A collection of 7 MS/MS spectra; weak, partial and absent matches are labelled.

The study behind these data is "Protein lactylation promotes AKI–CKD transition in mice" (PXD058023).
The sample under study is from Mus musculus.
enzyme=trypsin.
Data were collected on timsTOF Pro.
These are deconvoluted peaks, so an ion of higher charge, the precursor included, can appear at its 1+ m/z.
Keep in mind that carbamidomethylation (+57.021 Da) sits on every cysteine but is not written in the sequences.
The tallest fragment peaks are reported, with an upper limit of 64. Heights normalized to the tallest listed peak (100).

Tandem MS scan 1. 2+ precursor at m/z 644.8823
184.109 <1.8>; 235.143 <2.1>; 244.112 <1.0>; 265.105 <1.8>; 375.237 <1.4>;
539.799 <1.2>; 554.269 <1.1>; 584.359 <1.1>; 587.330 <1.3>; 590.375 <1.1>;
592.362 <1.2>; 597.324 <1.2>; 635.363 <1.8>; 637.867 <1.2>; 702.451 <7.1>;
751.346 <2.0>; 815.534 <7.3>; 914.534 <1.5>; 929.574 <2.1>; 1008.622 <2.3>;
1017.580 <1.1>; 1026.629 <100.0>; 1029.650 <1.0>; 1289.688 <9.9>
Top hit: YVPNLLK(hib)SLR
Confidence: strong, 90%
Next best: -
Calculated monoisotopic mass: 1287.7551 Da
Peaks accounted for:
a2: 235.143
y3: 375.237
y5: 702.451
y6: 815.534
b7: 914.534
y7: 929.574
y8-H2O: 1008.622
y8: 1026.629

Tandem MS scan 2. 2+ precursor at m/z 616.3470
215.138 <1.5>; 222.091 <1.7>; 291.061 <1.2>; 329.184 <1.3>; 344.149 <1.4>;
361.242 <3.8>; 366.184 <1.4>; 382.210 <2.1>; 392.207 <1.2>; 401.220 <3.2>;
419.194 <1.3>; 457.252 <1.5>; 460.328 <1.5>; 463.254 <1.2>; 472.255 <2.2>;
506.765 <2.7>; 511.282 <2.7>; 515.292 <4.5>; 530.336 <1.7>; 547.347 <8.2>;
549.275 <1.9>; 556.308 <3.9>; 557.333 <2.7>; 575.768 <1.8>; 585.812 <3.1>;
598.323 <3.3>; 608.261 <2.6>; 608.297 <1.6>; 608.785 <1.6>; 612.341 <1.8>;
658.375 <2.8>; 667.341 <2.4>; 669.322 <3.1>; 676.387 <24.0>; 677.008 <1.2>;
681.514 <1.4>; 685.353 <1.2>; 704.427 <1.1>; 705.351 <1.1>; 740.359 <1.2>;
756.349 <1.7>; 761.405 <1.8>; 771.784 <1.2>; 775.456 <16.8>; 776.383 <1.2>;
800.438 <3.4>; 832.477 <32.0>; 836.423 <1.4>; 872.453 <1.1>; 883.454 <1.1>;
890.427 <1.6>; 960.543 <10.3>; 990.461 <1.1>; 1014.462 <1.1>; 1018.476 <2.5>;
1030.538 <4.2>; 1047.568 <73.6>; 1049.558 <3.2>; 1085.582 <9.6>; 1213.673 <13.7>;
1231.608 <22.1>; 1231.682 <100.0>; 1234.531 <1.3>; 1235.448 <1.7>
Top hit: AISQGVESVK(hib)K
Confidence: strong, 85%
Next best: -
Calculated monoisotopic mass: 1230.6820 Da
Peaks accounted for:
int ISQ: 329.184
y2: 361.242
b4-H2O: 382.210
y8-NH3 2+: 472.255
y4: 547.347
b6: 556.308
y5-H2O: 658.375
b7-H2O: 667.341
y5: 676.387
b7: 685.353
y6: 775.456
y7: 832.477
y8: 960.543
y9-NH3: 1030.538
y9: 1047.568
b10: 1085.582
precursor: 1231.682

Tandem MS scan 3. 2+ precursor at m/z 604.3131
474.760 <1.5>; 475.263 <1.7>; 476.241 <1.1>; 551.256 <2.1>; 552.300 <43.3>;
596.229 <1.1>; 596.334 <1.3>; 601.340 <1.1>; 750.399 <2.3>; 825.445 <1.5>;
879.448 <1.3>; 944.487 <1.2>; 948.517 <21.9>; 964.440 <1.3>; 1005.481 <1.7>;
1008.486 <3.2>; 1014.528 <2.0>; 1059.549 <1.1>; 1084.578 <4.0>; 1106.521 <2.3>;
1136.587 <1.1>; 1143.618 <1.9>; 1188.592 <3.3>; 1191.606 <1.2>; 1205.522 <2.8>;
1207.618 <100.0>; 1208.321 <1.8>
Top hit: AKEELEK(hib)M(ox)K
Confidence: very weak, 20%
Next best: AKEELEKM(ox)K(hib) [very weak, 20%]
Too few site-determining ions to place the modification firmly.
Peaks accounted for, assuming the first:
y5: 750.399
y6: 879.448
y7-CH4SO: 944.487
y7: 1008.486
y8: 1136.587
precursor: 1207.618

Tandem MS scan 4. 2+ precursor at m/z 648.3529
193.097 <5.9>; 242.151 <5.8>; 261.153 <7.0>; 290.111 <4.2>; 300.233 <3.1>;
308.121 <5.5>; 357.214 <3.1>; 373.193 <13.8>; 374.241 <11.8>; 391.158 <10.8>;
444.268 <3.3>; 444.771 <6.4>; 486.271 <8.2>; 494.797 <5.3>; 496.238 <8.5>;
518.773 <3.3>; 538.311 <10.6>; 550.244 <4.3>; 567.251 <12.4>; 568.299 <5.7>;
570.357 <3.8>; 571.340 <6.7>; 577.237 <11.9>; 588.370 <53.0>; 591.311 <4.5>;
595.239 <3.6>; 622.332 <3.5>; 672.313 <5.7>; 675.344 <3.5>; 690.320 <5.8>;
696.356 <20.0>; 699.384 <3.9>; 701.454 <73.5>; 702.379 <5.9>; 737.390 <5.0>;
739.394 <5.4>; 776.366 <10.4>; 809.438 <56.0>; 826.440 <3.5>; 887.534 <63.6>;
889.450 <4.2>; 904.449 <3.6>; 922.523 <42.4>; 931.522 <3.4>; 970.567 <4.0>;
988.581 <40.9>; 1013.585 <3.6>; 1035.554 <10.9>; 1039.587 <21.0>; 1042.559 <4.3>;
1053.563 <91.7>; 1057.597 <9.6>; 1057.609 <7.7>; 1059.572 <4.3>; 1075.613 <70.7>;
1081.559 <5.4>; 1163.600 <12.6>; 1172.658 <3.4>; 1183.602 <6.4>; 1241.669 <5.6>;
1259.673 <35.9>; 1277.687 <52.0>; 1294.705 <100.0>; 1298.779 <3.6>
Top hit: GYSTWLK(hib)LNK
Confidence: strong, 90%
Next best: -
Calculated monoisotopic mass: 1294.6921 Da
Peaks accounted for:
a2: 193.097
y2: 261.153
b3-H2O: 290.111
b3: 308.121
y3-NH3: 357.214
y3: 374.241
b4-H2O: 391.158
y6 2+: 444.268
y7 2+: 494.797
y8 2+: 538.311
y4-H2O: 570.357
y4-NH3: 571.340
b5-H2O: 577.237
y4: 588.370
b6-H2O: 690.320
y5: 701.454
y6: 887.534
b7-H2O: 904.449
y7-H2O: 970.567
y7: 988.581
b8: 1035.554
y8-H2O: 1057.609
y8: 1075.613

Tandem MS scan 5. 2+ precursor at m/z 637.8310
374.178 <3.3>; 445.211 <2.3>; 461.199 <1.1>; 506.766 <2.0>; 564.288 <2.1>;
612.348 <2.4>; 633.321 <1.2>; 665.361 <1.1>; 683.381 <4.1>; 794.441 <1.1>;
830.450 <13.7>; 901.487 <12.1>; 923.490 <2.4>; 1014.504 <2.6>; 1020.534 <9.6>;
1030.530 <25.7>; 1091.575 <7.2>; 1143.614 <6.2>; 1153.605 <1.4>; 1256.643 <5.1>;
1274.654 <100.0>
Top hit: MLEAFAK(hib)HNK
Confidence: strong, 85%
Next best: -
Calculated monoisotopic mass: 1273.6489 Da
Peaks accounted for:
b3: 374.178
b4: 445.211
y8-H2O 2+: 506.766
y4: 612.348
y5: 683.381
y6: 830.450
y7: 901.487
b8: 1014.504
y8: 1030.530
y9: 1143.614
precursor: 1274.654

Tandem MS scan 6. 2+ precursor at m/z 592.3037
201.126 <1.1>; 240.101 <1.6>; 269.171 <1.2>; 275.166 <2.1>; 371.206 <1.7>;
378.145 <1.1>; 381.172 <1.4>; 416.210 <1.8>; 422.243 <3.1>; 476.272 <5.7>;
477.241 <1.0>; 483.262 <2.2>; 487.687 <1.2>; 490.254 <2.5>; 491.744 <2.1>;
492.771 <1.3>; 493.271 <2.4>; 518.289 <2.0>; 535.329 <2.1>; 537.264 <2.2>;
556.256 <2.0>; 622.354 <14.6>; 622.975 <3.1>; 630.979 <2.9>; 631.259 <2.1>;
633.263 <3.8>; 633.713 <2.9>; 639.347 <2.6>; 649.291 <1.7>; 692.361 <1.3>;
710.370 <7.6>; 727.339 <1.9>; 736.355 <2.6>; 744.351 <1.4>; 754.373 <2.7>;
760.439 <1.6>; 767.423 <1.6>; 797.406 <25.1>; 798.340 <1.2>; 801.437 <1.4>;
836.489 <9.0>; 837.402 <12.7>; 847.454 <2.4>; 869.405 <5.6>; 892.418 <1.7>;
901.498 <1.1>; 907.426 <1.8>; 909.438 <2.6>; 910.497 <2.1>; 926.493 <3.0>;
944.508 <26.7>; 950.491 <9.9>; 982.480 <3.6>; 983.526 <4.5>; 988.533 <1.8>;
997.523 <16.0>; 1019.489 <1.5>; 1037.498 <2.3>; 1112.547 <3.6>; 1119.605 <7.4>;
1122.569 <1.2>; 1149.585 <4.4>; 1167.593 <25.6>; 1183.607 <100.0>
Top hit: AEM(ox)K(hib)SIFQK
Confidence: weak, 40%
Next best: -
Peaks accounted for:
y2: 275.166
y3: 422.243
y7-H2O 2+: 483.262
y4-NH3: 518.289
y4: 535.329
y5: 622.354
b5: 649.291
b6-H2O: 744.351
y6: 836.489
b7-NH3: 892.418
b7: 909.438
y7: 983.526
b8-H2O: 1019.489
b8: 1037.498
y8: 1112.547
precursor: 1183.607

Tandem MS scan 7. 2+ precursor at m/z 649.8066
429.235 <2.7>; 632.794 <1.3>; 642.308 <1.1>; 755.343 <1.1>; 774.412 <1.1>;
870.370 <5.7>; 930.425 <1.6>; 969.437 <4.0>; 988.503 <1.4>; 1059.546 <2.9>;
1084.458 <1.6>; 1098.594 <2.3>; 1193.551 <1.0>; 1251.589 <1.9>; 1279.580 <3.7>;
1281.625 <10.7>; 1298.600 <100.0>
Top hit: K(hib)DVDEAYMNK
Confidence: weak, 40%
Next best: -
Peaks accounted for:
b3: 429.235
y6: 755.343
y7: 870.370
y8: 969.437
y9: 1084.458
precursor: 1298.600